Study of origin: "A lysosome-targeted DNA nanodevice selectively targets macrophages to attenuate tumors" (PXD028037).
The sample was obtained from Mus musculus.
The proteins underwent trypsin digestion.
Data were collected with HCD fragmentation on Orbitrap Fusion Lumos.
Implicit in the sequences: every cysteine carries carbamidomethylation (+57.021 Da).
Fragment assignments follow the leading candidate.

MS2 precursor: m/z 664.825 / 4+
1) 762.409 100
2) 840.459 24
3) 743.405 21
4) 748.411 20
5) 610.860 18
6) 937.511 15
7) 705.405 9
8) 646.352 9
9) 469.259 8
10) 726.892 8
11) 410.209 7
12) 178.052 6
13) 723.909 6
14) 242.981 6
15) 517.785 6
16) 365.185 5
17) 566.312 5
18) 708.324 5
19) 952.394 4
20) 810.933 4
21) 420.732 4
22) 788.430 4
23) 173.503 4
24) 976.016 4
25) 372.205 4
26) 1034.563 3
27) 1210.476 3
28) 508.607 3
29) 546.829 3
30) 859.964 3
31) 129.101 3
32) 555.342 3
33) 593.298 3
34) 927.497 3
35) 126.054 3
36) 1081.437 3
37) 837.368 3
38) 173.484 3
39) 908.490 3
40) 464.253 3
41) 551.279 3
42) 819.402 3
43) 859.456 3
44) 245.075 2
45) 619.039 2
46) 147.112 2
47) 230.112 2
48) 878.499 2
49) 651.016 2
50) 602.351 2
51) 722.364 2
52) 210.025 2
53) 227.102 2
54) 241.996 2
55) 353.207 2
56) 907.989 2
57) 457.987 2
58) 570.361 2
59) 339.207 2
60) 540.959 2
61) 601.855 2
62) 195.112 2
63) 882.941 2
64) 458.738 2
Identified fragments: 147.112 y1 +K; 365.185 y3 +SM; 464.253 y4 +V; 593.298 y5 +E; 708.324 y6 +D; 837.368 y7 +E; 952.394 y8 +D; 1081.437 y9 +E; 1210.476 y10 +E; 230.112 b3 +GAT; 570.361 b6 +LKV; 546.829 b11 2+; 610.860 b12 2+ +Q; 723.909 b14 2+ +PE; 788.430 b15 2+ +E; 129.101 y1-H2O; 601.855 b12-H2O 2+; 602.351 b12-NH3 2+
Call: GATLKVPRPTAQPEEEDEDEVSMK
Reliability: 99%
Mods: none | Formula: C111H182N30O43S | Cleavages seen: 13 of 23 | From protein: FK506-binding protein 15 (Fkbp15, Q6P9Q6) | Location: 1169-1192 | Observed mass: 2655.271 Da
Likely co-fragmented peptide: SGPRPPLPPDRPGAGAPPPPPPSTSVR (4+, m/z 664.36): 646.352 y6; 705.405 b7; 743.405 y7; 840.459 y8; 937.511 y9; 1034.563 y10